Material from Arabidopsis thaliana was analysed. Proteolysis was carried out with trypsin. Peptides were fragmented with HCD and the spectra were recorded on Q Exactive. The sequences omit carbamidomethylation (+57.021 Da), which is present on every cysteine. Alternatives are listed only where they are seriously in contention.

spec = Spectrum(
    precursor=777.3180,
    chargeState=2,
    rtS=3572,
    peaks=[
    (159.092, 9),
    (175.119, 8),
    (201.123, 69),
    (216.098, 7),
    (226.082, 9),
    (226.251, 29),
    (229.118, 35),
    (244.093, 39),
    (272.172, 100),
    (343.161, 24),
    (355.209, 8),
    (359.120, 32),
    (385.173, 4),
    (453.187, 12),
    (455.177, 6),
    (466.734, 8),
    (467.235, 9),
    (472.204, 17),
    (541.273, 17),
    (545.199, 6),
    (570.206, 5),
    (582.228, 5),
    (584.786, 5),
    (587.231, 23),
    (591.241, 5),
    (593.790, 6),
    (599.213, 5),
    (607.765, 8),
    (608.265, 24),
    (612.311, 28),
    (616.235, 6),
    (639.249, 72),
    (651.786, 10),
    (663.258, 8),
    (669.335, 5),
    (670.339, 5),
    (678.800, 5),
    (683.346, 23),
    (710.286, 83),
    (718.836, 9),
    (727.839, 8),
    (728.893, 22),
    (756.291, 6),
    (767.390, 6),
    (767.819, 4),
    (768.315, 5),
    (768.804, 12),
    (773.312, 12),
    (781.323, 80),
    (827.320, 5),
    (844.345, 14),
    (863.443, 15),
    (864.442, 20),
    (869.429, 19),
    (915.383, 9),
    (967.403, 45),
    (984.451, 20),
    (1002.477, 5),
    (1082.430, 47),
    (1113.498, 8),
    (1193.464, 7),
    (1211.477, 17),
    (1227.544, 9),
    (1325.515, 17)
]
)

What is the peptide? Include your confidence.
DINEDWAAGET[Phospho]PR, secure, 99%

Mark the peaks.
175.119 [y1], 272.172 [y2], 453.187 [y3], 582.228 [y4], 639.249 [y5], 710.286 [y6], 781.323 [y7], 967.403 [y8], 1082.430 [y9], 1211.477 [y10], 1325.515 [y11], 663.258 [y11(2+)], 229.118 [b2], 343.161 [b3], 472.204 [b4], 587.231 [b5], 773.312 [b6], 844.345 [b7], 915.383 [b8], 355.209 [y3-H3PO4], 541.273 [y5-H3PO4], 612.311 [y6-H3PO4], 683.346 [y7-H3PO4], 869.429 [y8-H3PO4], 984.451 [y9-H3PO4], 1113.498 [y10-H3PO4], 1193.464 [y10-H2O], 1227.544 [y11-H3PO4], 455.177 [b4-NH3], 570.206 [b5-NH3], 827.320 [b7-NH3], 201.123 [a2], 768.315 [precursor-H2O(2+)], 768.804 [precursor-NH3(2+)], 216.098 [NE-CO internal], 226.082 [NE-H2O internal], 244.093 [NE internal], 359.120 [NED internal], 545.199 [NEDW internal], 159.092 [immonium W]